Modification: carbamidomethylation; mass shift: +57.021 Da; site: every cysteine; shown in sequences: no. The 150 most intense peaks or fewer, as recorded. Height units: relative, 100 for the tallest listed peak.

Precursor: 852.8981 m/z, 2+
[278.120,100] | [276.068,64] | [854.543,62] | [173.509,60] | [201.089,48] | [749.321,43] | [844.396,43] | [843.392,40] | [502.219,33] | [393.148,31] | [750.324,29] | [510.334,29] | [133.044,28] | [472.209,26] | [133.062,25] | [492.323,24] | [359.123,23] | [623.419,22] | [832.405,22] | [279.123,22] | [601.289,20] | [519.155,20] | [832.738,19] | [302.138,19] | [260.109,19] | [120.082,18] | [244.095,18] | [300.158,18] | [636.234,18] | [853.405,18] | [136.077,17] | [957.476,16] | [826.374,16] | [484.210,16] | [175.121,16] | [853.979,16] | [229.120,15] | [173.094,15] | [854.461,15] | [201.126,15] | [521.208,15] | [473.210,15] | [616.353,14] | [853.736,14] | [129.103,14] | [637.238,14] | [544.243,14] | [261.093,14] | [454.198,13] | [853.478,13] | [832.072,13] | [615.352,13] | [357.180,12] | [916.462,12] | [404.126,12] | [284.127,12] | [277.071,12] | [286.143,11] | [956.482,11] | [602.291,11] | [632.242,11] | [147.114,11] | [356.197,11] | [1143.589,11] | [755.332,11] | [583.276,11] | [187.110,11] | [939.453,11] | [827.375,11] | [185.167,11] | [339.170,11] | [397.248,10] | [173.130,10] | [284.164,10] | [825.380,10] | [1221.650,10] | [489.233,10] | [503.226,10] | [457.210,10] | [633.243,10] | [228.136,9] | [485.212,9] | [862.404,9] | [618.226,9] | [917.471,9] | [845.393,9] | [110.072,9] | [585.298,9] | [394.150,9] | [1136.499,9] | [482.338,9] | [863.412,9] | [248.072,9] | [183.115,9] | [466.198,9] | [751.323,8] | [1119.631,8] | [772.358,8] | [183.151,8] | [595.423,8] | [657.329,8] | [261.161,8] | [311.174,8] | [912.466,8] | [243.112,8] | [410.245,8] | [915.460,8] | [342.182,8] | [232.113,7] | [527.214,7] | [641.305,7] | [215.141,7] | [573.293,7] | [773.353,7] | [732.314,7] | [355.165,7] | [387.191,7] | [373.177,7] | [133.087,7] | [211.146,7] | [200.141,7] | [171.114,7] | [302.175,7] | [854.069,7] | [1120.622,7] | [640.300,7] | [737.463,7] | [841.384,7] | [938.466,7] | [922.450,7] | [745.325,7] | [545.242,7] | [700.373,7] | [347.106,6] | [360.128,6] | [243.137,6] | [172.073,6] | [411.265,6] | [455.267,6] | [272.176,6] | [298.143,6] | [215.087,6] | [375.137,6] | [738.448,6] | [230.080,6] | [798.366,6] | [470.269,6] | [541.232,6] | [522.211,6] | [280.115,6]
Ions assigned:
278.120: y2 +CV
393.148: y3 +D
521.208: y5 +GA
636.234: y6 +D
749.321: y7 +L
862.404: y8 +I
201.089: b2 +AE
300.158: b3 +V
387.191: b4 +S
502.219: b5 +D
601.289: b6 +V
772.358: b8 +GN
843.392: b9 +A
956.482: b10 +I
260.109: y2-H2O
375.137: y3-H2O
618.226: y6-H2O
844.396: y8-H2O
484.210: b5-H2O
583.276: b6-H2O
640.300: b7-H2O
755.332: b8-NH3
825.380: b9-H2O
826.374: b9-NH3
938.466: b10-H2O
939.453: b10-NH3
173.094: a2
573.293: a6
243.112: int GNA
244.095: int DGA
284.127: int VSD-H2O
286.143: int LDG
302.138: int VSD
342.182: int VGNA
347.106: int ADC
356.197: int GNAI
357.180: int LDGA
359.123: int DGAD
404.126: int GADC
133.044: C(cam) immonium
279.123: y2 13C
360.128: int DGAD 13C
394.150: y3 13C
485.212: b5-H2O 13C
503.226: b5 13C
522.211: y5 13C
602.291: b6 13C
637.238: y6 13C
750.324: y7 13C
751.323: y7 13C2
827.375: b9-NH3 13C
845.393: y8-H2O 13C
863.412: y8 13C
Call: AEVSDVGNAILDGADCV, probability 0.99
Formula: C69H113N19O29S; Theoretical neutral mass: 1703.7672 Da; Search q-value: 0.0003; Protein: Pyruvate kinase 1 (CDC19, P00549); Position in protein: 313-329; Protein's organism: Saccharomyces cerevisiae; Termini: one end was not made by the enzyme

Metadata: Sample: Saccharomyces cerevisiae. Sample details: method: nano C18 LC, Orbitrap Fusion DDA, label-free. Enzyme: trypsin. Peptides were fragmented with HCD.